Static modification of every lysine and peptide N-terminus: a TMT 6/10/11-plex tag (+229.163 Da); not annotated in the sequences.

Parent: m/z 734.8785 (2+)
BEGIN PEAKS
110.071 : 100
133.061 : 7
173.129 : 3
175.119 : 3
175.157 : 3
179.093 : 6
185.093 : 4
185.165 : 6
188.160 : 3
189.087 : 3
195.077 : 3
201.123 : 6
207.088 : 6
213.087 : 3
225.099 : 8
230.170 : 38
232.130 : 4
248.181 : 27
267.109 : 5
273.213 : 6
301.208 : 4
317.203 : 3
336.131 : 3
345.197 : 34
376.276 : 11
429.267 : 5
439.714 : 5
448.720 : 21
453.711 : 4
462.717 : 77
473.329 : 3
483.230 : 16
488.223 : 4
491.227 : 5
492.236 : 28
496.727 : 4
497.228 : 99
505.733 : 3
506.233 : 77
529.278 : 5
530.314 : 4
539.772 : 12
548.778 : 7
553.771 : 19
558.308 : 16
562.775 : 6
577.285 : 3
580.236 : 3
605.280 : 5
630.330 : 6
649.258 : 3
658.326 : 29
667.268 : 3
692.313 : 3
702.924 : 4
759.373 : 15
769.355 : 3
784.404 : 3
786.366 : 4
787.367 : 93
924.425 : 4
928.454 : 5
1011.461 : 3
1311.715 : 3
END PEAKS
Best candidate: DPSEEHSLLVN
Chance of being right: 99%
Formula: C60[13C]4H102N15[15N]O23
Monoisotopic mass: 1467.7408 Da
Bond coverage: 9 of 10
Protein: Mucolipin-1 (MCOLN1, Q9GZU1)
Protein's organism: Homo sapiens
Observed mass: 1467.742 Da
Order taken from the database: P2-S3
Ions assigned: y1 at 133.061, y2 at 232.130, b1 at 345.197, b3 at 529.278, b4 at 658.326, b5 at 787.367, b6 at 924.425, b6++ at 462.717, b7 at 1011.461, b7++ at 506.233, b8++ at 562.775, b5-H2O at 769.355, b6-H2O++ at 453.711, b7-H2O++ at 497.228, b8-H2O++ at 553.771, a1 at 317.203, a4 at 630.330, a5 at 759.373, SL-CO internal at 173.129, PS internal at 185.093, SL internal at 201.123, HS-H2O internal at 207.088, HS internal at 225.099, EH internal at 267.109, PSEEH internal at 580.236, PSEEHS internal at 667.268, imm(H) at 110.071, cleaved tag at 230.170

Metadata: The sample under study is from Homo sapiens. Experimental condition: strain: HUDEP2; material: cells; mixed conditions: wild type and HBB knockout. The protease here was trypsin. Instrument: LTQ Orbitrap; fragmentation: HCD.